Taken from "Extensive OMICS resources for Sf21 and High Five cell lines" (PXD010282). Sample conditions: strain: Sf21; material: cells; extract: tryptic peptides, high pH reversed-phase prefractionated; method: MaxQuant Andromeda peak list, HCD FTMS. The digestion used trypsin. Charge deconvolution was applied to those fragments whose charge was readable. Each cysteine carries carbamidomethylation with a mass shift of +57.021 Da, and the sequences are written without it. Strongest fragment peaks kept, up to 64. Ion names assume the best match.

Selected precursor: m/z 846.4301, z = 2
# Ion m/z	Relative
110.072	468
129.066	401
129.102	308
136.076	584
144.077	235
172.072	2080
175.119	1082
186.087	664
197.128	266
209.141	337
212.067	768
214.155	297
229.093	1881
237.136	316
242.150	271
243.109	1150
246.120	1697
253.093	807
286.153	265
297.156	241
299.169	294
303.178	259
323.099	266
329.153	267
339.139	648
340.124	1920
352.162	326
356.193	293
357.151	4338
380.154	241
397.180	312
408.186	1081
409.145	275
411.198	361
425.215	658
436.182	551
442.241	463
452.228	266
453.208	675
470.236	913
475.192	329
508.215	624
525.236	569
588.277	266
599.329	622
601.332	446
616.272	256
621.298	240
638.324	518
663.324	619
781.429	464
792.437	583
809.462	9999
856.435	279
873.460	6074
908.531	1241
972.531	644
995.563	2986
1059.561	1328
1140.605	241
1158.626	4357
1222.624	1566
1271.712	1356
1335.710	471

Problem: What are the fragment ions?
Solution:
y1 +R	175.119
y2 +Q	303.178
y6	663.324
y8 +PI	873.460
y9 +V	972.531
y10 +S	1059.561
y11 +Y	1222.624
y12 +I	1335.710
b2 +NG	172.072
b3 +G	229.093
b4 +Q	357.151
b5 +I	470.236
y2-NH3	286.153
y6-CH4SO	599.329
y8-CH4SO	809.462
y8-NH3	856.435
y9-CH4SO	908.531
y10-CH4SO	995.563
y11-CH4SO	1158.626
y12-CH4SO	1271.712
b3-NH3	212.067
b4-H2O	339.139
b4-NH3	340.124
b5-H2O	452.228
b5-NH3	453.208
b6-NH3	616.272
a2	144.077
a5	442.241
int. GQ	186.087
int. VP	197.128
int. QI-CO	214.155
int. QI	242.150
int. GGQ	243.109
int. GQI	299.169
int. GGQI	356.193
imm Y	136.076

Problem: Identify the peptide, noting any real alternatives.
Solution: NGGQIYSVPIGGM[Oxidation]VQR - 99%

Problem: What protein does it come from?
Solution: proteasome endopeptidase complex (LOC118263013, A0A2H1VFD5, Spodoptera frugiperda), residues 132 to 147.

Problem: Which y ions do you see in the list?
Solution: y1, y2, y6, y8, y9, y10, y11 and y12.

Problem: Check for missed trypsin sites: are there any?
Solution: No.